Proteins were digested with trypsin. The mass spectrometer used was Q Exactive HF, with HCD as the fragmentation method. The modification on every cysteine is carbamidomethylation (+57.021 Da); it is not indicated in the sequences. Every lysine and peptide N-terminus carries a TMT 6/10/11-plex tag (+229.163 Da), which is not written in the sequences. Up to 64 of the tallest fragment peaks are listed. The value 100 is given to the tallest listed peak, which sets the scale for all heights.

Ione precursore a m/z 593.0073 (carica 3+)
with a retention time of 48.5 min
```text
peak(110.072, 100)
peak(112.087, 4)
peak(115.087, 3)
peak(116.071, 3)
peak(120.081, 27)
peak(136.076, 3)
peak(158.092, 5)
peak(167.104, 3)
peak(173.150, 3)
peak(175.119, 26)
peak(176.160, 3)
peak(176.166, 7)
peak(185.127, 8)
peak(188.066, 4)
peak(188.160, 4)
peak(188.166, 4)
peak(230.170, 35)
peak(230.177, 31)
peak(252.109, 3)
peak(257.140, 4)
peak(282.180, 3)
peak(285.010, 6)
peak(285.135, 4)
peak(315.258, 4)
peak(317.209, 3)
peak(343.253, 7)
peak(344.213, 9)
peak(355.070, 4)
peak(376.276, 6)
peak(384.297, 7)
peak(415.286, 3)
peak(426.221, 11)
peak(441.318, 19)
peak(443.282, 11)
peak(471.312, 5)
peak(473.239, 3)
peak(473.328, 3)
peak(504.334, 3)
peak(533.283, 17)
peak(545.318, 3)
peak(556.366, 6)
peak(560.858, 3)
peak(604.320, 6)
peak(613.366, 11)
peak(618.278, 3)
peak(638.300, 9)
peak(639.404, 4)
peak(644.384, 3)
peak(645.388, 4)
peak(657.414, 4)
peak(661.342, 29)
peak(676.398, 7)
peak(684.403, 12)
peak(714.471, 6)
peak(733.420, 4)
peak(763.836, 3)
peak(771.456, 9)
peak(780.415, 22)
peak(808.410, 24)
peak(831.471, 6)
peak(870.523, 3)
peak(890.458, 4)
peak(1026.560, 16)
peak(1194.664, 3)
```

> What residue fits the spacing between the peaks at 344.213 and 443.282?
gap=99.069; residue=valine (V); residue mass=99.068

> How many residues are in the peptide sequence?
Residue count: 13.

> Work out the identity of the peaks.
ion	m/z
y1 +R	175.119
y3 +NH	426.221
y5 +PD	638.300
b1 +N	344.213
b2 +V	443.282
b3 +L	556.366
b4 +T	657.414
b5 +N	771.456
b6 +V	870.523
b10²⁺	676.398
b11²⁺ +N	733.420
y1-NH3	158.092
y7-NH3	890.458
b4-H2O	639.404
a2	415.286
imm(H)	110.072
imm(R-NH3)	112.087
tag ion	230.170

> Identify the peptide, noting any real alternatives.
1. NVLTNVLRPDNHR - very high, 99%

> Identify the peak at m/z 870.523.
m/z 870.523 = b6; the first 6 residues (NVLTNV), charge 1+.

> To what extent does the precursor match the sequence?
Calculation gives m/z 593.0059, hence an error of +2.4 ppm.

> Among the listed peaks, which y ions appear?
y1, y3 and y5.